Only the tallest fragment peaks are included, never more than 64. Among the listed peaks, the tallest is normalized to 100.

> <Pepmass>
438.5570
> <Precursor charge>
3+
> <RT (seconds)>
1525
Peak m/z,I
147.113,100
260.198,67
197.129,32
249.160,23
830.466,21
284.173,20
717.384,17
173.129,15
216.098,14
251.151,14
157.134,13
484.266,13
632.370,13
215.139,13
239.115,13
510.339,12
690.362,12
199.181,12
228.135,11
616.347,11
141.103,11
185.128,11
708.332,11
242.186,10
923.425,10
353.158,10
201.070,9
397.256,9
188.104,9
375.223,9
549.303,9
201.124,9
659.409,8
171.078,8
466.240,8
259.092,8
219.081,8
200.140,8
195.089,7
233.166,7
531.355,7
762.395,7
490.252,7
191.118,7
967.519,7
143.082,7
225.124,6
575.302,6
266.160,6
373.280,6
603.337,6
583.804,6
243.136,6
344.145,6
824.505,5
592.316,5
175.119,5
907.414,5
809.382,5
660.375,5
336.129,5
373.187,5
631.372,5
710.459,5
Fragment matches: 147.113 -> y1 +K | 260.198 -> y2 +I | 375.223 -> y3 +D | 490.252 -> y4 +D | 603.337 -> y5 +L | 717.384 -> y6 +N | 830.466 -> y7 +L | 967.519 -> y8 +H | 484.266 -> y8^2 | 242.186 -> y2-H2O | 344.145 -> internal LDD | 353.158 -> internal NTH | 466.240 -> internal NTHL
What it could be:
1. MNTHLNLDDIK	99%
Elemental formula: C55H92N16O19S; Precursor mass error: +3.5 ppm; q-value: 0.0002; Neutral mass: 1312.649 Da; Stretches of unproven order: M1-T3
Another precursor seems to contribute: YINTNSLIIHK, 3+, precursor 439.25. Ions: 284.173 -> y2 | 397.256 -> y3 | 510.339 -> y4 | 710.459 -> y6 | 824.505 -> y7

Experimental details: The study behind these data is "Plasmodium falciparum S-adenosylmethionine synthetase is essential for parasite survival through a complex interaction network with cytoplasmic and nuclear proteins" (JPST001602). The sample: organism: Plasmodium falciparum; strain: NF54; extract: streptavidin pull-down of biotinylated proteins; method: nanoLC-MS/MS Orbitrap Exploris 480 DDA positive mode. Enzymatic digestion was performed using trypsin. Which fragmentation method? HCD.